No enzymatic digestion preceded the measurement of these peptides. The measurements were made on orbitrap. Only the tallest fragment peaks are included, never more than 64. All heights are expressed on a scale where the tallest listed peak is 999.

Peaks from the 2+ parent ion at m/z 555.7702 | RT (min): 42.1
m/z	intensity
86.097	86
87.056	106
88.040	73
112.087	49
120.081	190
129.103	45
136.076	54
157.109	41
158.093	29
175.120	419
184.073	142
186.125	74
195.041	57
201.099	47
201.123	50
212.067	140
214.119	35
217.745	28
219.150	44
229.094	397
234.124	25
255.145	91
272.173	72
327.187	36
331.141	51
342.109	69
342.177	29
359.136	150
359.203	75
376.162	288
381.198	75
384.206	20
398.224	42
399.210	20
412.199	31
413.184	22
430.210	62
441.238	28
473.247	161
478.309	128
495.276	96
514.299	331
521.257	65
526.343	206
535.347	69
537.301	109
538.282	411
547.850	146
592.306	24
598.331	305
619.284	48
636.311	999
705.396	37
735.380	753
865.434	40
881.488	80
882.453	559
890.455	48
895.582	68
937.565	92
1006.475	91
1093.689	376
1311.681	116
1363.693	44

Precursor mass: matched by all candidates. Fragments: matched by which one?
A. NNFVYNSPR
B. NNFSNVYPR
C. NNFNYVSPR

A.

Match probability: 0.99
Interpreted peaks: 636.311: y5, 735.380: y6, 882.453: y7, 175.120: y1, 229.094: b2, 376.162: b3, 120.081: immonium F, 473.247: y4, 359.136: b3-NH3, 212.067: b2-NH3, 87.056: a1, 255.145: y2-NH3, 359.203: y3, 272.173: y2, 136.076: immonium Y, 112.087: immonium R-NH3, 619.284: y5-NH3, 201.099: a2, 157.109: y1-H2O, 158.093: y1-NH3, 342.177: y3-NH3